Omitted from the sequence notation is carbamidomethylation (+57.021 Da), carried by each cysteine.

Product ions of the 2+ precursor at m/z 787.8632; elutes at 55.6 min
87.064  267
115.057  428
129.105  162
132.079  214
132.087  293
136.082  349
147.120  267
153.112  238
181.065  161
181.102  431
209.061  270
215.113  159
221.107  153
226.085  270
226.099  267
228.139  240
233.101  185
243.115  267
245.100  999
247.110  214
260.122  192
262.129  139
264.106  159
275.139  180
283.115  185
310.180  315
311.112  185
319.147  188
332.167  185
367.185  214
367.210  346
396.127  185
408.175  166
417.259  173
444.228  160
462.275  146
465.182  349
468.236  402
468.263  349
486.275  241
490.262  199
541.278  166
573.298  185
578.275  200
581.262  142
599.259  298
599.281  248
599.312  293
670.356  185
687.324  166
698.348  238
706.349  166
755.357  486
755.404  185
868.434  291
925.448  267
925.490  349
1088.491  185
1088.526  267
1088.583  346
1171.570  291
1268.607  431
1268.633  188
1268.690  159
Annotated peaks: 129.105 [y1-H2O]; 215.113 [a2]; 226.085 [b2-NH3]; 243.115 [b2]; 310.180 [y2]; 367.210 [y3]; 465.182 [internal-PM[+15.9949]YG]; 468.236 [y4]; 581.262 [y5-H2O]; 599.281 [y5]; 698.348 [y6]; 755.357 [y7]; 868.434 [y8]; 925.490 [y9]; 1088.526 [y10]; 1171.570 [y11-CH4SO]; 1268.633 [y12-CH4SO]
Possible identities:
#1 NQPM[+15.9949]YGLGVMTGYK (prob. 99%)
Chemical formula: C69H107N17O21S2
Calculated monoisotopic mass: 1573.7269 Da
Mass error: -9.5 ppm
Matched intensity: 29%
Bond coverage: 10 of 13
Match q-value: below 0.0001
Neutral mass: 1573.712 Da

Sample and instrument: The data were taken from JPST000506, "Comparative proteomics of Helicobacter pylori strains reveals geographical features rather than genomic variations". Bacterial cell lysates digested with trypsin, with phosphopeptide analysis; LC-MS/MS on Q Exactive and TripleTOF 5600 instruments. Sample details: organism: Helicobacter pylori. Digestion: trypsin.